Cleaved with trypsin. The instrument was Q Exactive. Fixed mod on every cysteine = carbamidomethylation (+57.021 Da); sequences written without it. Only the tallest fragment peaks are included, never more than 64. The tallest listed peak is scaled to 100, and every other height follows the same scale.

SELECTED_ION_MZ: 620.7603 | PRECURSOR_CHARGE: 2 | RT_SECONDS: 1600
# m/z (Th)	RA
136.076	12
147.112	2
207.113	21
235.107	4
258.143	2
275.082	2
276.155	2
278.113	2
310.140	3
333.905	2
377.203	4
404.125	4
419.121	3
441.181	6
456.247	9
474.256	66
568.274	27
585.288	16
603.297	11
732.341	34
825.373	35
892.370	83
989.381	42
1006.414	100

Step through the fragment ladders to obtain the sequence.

Charge 2+ and m/z 620.7603 put the neutral mass of the precursor at 1239.506 Da.

y ladder from the C-terminus, baseline water + proton = 19.018:
y1 147.112: +128.094 = K
y2 276.155: +129.043 = E
y3 377.203: +101.048 = T
y4 474.256: +97.053 = P
y5 603.297: +129.041 = E
y6 732.341: +129.044 = E
y7 892.370: +160.029 = C(+57.02)
y8 1006.414: +114.044 = N
Step from the final y ion to the whole peptide (MH+): 234.10 = a gap that could be A + Y, or F + S, or H + P

Together the steps give <gap 234.10>NCEEPTEK, with each open stretch written as its mass.

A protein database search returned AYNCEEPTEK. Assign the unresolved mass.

234.10 = AY (calculated 234.100)
Peptide mass: 1239.508 Da (calculated).

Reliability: very strong
Peaks accounted for: {"147.112": "y1", "276.155": "y2", "377.203": "y3", "474.256": "y4", "603.297": "y5", "732.341": "y6", "892.370": "y7", "1006.414": "y8", "235.107": "b2", "258.143": "y2-H2O", "456.247": "y4-H2O", "585.288": "y5-H2O", "989.381": "y8-NH3", "207.113": "a2", "275.082": "int. NC", "278.113": "int. YN", "404.125": "int. NCE", "419.121": "int. CEE", "136.076": "Imm-Y"}